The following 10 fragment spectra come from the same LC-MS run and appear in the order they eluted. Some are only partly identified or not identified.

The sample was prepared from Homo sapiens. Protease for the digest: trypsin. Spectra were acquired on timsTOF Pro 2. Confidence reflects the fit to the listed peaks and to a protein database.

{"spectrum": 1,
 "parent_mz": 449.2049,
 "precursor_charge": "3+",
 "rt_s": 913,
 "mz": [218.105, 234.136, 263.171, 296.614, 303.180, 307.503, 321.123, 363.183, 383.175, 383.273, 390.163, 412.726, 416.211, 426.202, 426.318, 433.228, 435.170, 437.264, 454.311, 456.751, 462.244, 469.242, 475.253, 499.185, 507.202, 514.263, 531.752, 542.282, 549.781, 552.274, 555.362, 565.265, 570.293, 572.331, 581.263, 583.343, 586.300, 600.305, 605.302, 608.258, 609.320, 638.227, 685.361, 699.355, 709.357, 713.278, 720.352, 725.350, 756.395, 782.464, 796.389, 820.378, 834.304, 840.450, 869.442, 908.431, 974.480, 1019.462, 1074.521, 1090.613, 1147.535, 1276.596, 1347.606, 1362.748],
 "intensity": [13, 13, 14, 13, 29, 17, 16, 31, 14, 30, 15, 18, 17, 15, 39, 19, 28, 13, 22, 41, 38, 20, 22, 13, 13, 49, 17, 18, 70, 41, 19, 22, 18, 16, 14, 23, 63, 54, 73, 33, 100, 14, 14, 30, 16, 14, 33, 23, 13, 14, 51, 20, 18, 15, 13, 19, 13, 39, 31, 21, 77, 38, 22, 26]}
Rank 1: M(ox)KM(ox)GQEFVESK (favoured)
Fragment assignments:
| m/z | ion |
|---|---|
| 363.183 | y3 |
| 608.258 | b5 |
| 609.320 | y5 |
| 720.352 | y6-H2O |

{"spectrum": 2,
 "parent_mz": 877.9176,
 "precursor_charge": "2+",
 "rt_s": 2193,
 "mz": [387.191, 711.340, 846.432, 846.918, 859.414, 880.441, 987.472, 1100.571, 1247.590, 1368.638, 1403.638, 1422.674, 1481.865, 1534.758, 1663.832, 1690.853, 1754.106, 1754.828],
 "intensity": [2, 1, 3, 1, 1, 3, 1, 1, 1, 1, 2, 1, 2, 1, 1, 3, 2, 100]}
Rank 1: YGISSM(ox)IQSQEKPDR (probable)
Mods: oxidation on M6 | Calculated monoisotopic mass: 1753.8305 Da | Precursor mass error: -5.6 ppm
Fragment assignments:
| m/z | ion |
|---|---|
| 387.191 | y3 |
| 711.340 | y12^2 |
| 859.414 | y7 |
| 987.472 | y8 |
| 1100.571 | y9 |
| 1247.590 | y10 |
| 1368.638 | b12 |
| 1403.638 | y12-H2O |
| 1534.758 | y13 |
| 1754.828 | prec |

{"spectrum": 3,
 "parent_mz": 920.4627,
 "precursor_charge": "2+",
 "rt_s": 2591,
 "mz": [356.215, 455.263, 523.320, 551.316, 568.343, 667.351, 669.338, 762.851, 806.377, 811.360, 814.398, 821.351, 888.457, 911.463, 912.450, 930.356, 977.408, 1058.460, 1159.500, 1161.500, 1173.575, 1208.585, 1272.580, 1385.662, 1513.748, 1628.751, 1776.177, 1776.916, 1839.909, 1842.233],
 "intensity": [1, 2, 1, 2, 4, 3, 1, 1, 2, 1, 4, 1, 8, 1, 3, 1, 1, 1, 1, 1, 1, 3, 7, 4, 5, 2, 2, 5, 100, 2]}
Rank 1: VINQILTEM(ox)DGM(ox)STKK (probable)
Mods: oxidation on M9 and oxidation on M12 | Calculated monoisotopic mass: 1838.9118 Da | Precursor mass error: -0.5 ppm
Fragment assignments:
| m/z | ion |
|---|---|
| 455.263 | b4 |
| 551.316 | b5-NH3 |
| 568.343 | b5 |
| 667.351 | y6 |
| 814.398 | y14^2 |
| 911.463 | prec-H2O^2 |
| 1058.460 | y9 |
| 1159.500 | y10 |
| 1173.575 | b10 |
| 1208.585 | y11-CH4SO |
| 1272.580 | y11 |
| 1385.662 | y12 |
| 1513.748 | y13 |

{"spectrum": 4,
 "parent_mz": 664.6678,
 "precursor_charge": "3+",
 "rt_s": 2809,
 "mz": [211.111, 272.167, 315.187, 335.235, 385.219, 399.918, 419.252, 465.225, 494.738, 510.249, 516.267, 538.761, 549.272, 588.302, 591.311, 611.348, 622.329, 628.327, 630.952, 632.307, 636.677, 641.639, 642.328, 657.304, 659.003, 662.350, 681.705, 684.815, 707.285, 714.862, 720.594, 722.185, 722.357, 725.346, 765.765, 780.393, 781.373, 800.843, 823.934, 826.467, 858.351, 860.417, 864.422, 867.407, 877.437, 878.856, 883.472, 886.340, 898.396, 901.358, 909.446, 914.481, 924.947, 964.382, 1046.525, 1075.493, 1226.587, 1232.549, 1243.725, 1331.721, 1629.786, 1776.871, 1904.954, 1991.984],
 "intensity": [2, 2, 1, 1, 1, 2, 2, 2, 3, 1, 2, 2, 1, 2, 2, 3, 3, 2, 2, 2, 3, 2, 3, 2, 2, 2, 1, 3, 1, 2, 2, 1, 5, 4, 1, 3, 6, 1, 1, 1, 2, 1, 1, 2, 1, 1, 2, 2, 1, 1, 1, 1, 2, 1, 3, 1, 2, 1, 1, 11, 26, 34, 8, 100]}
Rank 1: SKFADLSEAANRNNDALR (probable)
Mods: none | Calculated monoisotopic mass: 1990.9821 Da | Precursor mass error: -0.2 ppm
Fragment assignments:
| m/z | ion |
|---|---|
| 549.272 | b5 |
| 588.302 | y5 |
| 657.304 | y12-NH3^2 |
| 659.003 | prec-NH3^3 |
| 662.350 | b6 |
| 722.357 | y13^2 |
| 860.417 | b8-H2O |
| 909.446 | b17^2 |
| 1226.587 | y11-NH3 |
| 1629.786 | y15 |
| 1776.871 | y16 |
| 1904.954 | y17 |
| 1991.984 | prec |

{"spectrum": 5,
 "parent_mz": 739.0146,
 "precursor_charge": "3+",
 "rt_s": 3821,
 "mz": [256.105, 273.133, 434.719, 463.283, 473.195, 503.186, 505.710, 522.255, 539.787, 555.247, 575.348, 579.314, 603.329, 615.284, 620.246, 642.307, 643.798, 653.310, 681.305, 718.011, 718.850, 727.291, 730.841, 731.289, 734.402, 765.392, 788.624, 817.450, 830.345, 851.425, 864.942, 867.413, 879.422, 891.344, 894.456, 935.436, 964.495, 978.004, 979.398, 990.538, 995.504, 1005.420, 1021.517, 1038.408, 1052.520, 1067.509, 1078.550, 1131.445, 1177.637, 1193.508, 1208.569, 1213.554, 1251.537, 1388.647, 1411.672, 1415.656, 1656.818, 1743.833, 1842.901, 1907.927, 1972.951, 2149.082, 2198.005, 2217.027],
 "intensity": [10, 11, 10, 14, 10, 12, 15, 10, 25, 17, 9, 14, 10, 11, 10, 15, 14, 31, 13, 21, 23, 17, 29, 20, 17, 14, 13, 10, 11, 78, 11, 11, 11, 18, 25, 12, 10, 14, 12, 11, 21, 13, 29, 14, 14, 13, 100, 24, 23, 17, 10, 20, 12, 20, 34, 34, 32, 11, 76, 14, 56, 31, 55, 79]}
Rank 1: NEEDAGKM(ox)FVGGLSWDTSKK (probable)
Mods: oxidation on M8 | Calculated monoisotopic mass: 2214.0263 Da | Precursor mass error: -2.0 ppm
Fragment assignments:
| m/z | ion |
|---|---|
| 463.283 | y4 |
| 539.787 | y10^2 |
| 727.291 | b7-NH3 |
| 851.425 | y7 |
| 891.344 | b8 |
| 964.495 | y8 |
| 1021.517 | y9 |
| 1038.408 | b9 |
| 1078.550 | y10 |
| 1177.637 | y11 |
| 1251.537 | b12 |
| 1656.818 | y15 |
| 1842.901 | y17 |

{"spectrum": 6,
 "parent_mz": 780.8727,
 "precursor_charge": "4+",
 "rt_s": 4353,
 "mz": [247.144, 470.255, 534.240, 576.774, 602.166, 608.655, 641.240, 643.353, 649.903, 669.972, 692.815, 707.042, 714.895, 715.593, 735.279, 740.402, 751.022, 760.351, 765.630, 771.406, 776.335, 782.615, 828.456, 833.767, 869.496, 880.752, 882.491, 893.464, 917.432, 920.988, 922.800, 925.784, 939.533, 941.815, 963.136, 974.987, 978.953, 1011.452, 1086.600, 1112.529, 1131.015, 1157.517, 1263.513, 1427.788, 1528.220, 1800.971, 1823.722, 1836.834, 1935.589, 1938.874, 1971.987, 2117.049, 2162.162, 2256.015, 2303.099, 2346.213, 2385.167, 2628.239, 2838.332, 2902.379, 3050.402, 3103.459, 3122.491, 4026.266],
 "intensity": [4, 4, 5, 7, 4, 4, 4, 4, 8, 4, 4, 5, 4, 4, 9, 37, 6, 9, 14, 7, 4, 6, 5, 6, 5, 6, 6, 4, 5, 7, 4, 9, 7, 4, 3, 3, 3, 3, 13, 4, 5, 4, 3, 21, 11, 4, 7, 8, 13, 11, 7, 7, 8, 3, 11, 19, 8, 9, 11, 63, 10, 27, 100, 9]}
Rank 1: AM(ox)EEM(ox)NGKDLEGENIEIVFAKPPDQKR (probable)
Mods: oxidation on M2 and oxidation on M5 | Calculated monoisotopic mass: 3119.4904 Da | Precursor mass error: -9.2 ppm
Fragment assignments:
| m/z | ion |
|---|---|
| 470.255 | int NIEI |
| 643.353 | y5 |
| 740.402 | y6 |
| 920.988 | y16^2 |
| 939.533 | y8 |
| 1086.600 | y9 |
| 1427.788 | y12 |
| 2902.379 | y25 |

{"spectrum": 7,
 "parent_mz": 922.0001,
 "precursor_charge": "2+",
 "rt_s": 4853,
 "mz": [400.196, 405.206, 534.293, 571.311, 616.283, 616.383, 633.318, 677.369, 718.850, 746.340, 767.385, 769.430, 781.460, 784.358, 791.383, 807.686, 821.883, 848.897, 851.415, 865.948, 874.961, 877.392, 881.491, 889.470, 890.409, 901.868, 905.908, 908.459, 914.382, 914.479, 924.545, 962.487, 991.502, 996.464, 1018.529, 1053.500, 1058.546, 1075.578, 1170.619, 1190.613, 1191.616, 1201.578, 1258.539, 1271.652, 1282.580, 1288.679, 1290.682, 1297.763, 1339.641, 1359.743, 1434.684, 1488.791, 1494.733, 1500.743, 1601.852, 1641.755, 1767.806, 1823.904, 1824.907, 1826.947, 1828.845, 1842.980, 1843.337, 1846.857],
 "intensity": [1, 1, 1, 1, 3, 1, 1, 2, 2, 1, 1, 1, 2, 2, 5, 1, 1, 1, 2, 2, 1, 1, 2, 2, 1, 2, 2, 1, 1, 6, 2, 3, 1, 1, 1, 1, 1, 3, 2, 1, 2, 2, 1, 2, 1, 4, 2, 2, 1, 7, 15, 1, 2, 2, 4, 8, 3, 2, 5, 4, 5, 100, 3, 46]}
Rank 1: LQLEAVNITDLSENRK (probable)
Mods: none | Calculated monoisotopic mass: 1841.9847 Da | Precursor mass error: +0.5 ppm
Fragment assignments:
| m/z | ion |
|---|---|
| 962.487 | y8 |
| 1058.546 | y9-NH3 |
| 1075.578 | y9 |
| 1271.652 | y11-NH3 |
| 1288.679 | y11 |
| 1359.743 | y12 |
| 1488.791 | y13 |
| 1601.852 | y14 |

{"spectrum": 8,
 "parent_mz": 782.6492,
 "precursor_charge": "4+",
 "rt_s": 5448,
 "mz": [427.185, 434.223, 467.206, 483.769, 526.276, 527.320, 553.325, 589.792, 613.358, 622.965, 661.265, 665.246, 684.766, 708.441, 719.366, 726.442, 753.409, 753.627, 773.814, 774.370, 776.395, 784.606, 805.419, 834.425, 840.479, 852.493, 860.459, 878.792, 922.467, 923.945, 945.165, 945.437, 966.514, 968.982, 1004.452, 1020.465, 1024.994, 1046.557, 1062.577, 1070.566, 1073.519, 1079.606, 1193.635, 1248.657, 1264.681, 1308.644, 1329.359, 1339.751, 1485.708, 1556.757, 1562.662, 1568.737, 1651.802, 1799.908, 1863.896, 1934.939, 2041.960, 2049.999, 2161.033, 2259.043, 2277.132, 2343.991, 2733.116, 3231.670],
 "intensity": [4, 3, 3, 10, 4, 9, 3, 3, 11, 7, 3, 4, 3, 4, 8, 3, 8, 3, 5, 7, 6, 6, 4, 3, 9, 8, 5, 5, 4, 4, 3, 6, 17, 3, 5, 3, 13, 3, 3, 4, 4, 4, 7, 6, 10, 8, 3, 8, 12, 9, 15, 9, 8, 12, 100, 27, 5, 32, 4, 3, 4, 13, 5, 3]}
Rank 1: VDIKAPEVNLNAPDVDVHGPDWNLKM(ox)PK (probable)
Mods: oxidation on M26 | Calculated monoisotopic mass: 3126.5808 Da | Precursor mass error: -4.2 ppm
Fragment assignments:
| m/z | ion |
|---|---|
| 483.769 | b9^2 |
| 527.320 | b5 |
| 719.366 | y12^2 |
| 753.409 | b7 |
| 852.493 | b8 |
| 923.945 | y16-NH3^2 |
| 966.514 | b9 |
| 1024.994 | y18^2 |
| 1062.577 | b10-NH3 |
| 1079.606 | b10 |
| 1193.635 | b11 |
| 1264.681 | b12 |
| 1651.802 | y14 |
| 1799.908 | y16-CH4SO |
| 1863.896 | y16 |
| 1934.939 | y17 |
| 2259.043 | y20-NH3 |

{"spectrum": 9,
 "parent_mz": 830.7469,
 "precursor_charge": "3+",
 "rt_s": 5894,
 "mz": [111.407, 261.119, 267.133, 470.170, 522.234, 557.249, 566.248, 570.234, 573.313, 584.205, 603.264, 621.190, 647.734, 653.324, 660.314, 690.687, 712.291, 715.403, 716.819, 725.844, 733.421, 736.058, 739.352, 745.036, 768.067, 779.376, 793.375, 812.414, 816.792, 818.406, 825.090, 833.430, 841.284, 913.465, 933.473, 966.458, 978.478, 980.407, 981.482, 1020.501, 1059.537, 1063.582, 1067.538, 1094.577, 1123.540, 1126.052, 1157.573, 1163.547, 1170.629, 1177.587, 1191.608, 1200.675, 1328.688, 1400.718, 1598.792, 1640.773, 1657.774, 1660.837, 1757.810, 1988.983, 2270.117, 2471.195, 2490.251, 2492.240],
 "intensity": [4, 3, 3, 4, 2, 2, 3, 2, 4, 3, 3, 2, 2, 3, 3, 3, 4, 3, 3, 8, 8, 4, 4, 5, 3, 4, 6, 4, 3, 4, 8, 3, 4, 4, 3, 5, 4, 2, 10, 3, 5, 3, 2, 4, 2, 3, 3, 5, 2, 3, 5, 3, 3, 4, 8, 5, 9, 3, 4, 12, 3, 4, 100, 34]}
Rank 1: STANKYQVFFFGTHETAFLGPK (probable)
Mods: none | Calculated monoisotopic mass: 2489.2379 Da | Precursor mass error: -7.7 ppm
Fragment assignments:
| m/z | ion |
|---|---|
| 715.403 | y7-H2O |
| 733.421 | y7 |
| 793.375 | b7 |
| 913.465 | y16^2 |
| 1157.573 | y11 |
| 1163.547 | b21-H2O^2 |
| 1598.792 | y14 |
| 1757.810 | b15 |
| 1988.983 | y17 |

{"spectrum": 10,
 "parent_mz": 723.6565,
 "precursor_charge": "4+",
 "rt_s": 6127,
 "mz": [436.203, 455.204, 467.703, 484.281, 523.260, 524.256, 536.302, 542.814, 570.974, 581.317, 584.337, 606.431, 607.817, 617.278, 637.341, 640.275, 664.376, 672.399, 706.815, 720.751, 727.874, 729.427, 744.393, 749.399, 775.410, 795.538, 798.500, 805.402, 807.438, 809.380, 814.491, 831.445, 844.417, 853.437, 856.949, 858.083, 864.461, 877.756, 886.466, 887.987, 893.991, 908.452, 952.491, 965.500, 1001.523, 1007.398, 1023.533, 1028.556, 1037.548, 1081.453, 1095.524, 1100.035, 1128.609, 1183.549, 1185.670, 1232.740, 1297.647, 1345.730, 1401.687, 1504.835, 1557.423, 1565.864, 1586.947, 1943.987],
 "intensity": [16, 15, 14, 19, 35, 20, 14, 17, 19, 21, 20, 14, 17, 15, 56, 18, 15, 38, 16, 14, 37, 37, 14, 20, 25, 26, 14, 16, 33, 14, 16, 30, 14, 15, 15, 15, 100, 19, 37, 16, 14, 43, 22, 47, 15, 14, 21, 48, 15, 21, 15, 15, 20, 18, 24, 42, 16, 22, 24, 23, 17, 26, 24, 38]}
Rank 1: KKLISPESTVM(ox)LLEAQAATGGIIDPHR (uncertain)
Fragment assignments:
| m/z | ion |
|---|---|
| 484.281 | b9-NH3^2 |
| 524.256 | y4 |
| 637.341 | y5 |
| 807.438 | y7 |
| 831.445 | y16^2 |
| 864.461 | y8 |
| 965.500 | y9 |